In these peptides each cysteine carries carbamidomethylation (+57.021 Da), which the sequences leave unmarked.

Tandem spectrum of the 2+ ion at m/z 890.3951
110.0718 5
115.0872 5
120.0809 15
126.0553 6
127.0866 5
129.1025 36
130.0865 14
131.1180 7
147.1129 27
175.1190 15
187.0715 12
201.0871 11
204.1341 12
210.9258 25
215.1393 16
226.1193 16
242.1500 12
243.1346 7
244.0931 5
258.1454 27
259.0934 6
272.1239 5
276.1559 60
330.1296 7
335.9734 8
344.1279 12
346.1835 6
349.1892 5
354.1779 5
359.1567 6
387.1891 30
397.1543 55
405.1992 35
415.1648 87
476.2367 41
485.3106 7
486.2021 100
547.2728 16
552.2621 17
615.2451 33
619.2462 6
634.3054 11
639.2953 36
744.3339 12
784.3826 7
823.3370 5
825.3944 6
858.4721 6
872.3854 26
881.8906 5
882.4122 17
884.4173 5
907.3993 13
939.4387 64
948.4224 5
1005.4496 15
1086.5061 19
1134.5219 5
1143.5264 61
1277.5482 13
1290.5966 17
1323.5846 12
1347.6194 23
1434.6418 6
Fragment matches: 147.1129 [y1 +K], 552.2621 [y6], 639.2953 [y7 +S], 825.3944 [y9 +SV], 882.4122 [y10 +G], 939.4387 [y11 +G], 1086.5061 [y12 +F], 1143.5264 [y13 +G], 1290.5966 [y14 +F], 1347.6194 [y15 +G], 1434.6418 [y16 +S], 129.1025 [y1-H2O], 130.0865 [y1-NH3], 619.2462 [b8-H2O], 823.3370 [b10-H2O], 120.0809 [immonium F]
Rank 1: GSGSGSGFGFGGSVSGSSSSK (near certain)
Molecular formula: C72H110N22O31
Theoretical neutral mass: 1778.7707 Da
Precursor error: +2.8 ppm
Protein match: Keratin, type II cytoskeletal 4 (KRT4, P19013)
Neutral mass: 1778.776 Da
Order taken from the database: G1-G5, S13-V14, G16-S20

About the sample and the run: The sample derives from Homo sapiens. Recorded for this sample: material: stimulated saliva; extract: LysC and trypsin digest; method: nano-LC C18 reversed phase, Q Exactive HF, top12 DDA HCD. Fragmentation was done with HCD.